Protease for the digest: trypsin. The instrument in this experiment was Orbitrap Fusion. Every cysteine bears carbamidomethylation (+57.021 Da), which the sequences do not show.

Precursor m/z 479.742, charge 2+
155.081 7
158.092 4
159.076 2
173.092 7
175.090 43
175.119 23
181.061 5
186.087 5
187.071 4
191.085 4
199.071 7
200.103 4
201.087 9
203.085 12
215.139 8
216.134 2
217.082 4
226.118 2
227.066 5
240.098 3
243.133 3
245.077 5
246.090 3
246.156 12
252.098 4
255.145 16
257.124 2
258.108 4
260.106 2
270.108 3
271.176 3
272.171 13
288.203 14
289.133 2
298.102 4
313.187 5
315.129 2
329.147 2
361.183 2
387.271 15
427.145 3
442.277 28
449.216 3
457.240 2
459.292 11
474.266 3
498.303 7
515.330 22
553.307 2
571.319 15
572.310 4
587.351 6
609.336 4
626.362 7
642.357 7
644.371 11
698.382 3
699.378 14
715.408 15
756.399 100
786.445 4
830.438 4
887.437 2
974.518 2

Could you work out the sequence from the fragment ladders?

For the precursor at m/z 479.742 in charge state 2+, the neutral mass is 957.469 Da.

For the y series, read from the C-terminus and start from water plus a proton (19.018):
y1 175.119: +156.101 = R
y2 272.171: +97.052 = P
y4 442.277: +170.106 = a gap that fits A + V, or G + L/I (order open)
y5 571.319: +129.042 = E
y6 642.357: +71.038 = A
y7 699.378: +57.021 = G
y8 756.399: +57.021 = G
y9 887.437: +131.038 = M
MH+ exceeds the last y ion by 71.04, corresponding to A

Reading from the N-terminal end, the b series starts at a proton (1.007):
b2 203.085: +202.078 = a gap that fits A + M, or D + S, or T + T (order open)
b3 260.106: +57.021 = G

From these steps alone: AMGGAE<170.106>PR.

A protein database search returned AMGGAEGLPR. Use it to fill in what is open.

170.106: GL, 170.106 by calculation
Peptide mass: 957.470 Da (calculated).

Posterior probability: 99%
Labelled peaks: 158.092 -> y1-NH3 | 159.076 -> int. EG-CO | 175.090 -> a2 | 175.119 -> y1 | 186.087 -> int. GGA | 187.071 -> int. EG | 201.087 -> int. AE | 203.085 -> b2 | 240.098 -> int. GAE-H2O | 246.090 -> int. MGG | 255.145 -> y2-NH3 | 258.108 -> int. GAE | 260.106 -> b3 | 272.171 -> y2 | 315.129 -> int. GGAE | 442.277 -> y4 | 553.307 -> y5-H2O | 571.319 -> y5 | 642.357 -> y6 | 699.378 -> y7 | 756.399 -> y8 | 887.437 -> y9
Likely interfering peptide: ATAQLIDAR (2+, m/z 479.77): 173.092 -> b2 | 246.156 -> y2 | 361.183 -> y3 | 474.266 -> y4 | 587.351 -> y5 | 715.408 -> y6 | 786.445 -> y7